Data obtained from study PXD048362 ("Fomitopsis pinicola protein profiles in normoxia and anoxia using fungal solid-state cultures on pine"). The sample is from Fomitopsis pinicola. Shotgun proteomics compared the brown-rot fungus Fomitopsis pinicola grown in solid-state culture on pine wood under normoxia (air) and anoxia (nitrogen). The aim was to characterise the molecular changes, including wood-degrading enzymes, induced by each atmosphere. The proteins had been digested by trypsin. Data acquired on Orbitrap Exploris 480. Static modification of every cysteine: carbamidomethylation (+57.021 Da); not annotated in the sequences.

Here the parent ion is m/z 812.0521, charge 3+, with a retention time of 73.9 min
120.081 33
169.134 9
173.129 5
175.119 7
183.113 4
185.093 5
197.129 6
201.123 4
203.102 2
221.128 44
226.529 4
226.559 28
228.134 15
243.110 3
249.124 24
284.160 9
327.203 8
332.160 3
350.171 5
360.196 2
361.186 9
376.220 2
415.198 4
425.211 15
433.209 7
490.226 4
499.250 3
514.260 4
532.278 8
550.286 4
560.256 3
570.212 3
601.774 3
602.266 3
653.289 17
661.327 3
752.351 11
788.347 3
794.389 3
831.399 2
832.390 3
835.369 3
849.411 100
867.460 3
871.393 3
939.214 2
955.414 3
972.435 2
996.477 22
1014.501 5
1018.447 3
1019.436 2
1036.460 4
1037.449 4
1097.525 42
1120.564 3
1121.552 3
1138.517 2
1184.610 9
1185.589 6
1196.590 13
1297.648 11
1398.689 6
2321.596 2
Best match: TFTTVEDNQTTVTFPVYEGER
Probability: 99%
Mods: none | Formula: C107H160N26O39 | Calculated mass: 2433.1336 Da | Intensity explained: 75% | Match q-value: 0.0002 | Neutral mass: 2433.134 Da
Peak identities: 175.119 y1, 361.186 y3, 490.226 y4, 653.289 y5, 752.351 y6, 849.411 y7, 425.211 y7++, 996.477 y8, 1097.525 y9, 1196.590 y10, 1297.648 y11, 1398.689 y12, 249.124 b2, 350.171 b3, 550.286 b5, 1036.460 b9, 831.399 y7-H2O, 832.390 y7-NH3, 332.160 b3-H2O, 433.209 b4-H2O, 532.278 b5-H2O, 661.327 b6-H2O, 1018.447 b9-H2O, 1019.436 b9-NH3, 221.128 a2, 169.134 int(PV-CO), 173.129 int(TV-CO), 183.113 int(TV-H2O), 185.093 int(TT-H2O), 197.129 int(PV), 201.123 int(TV), 203.102 int(TT), 243.110 int(NQ), 120.081 immonium F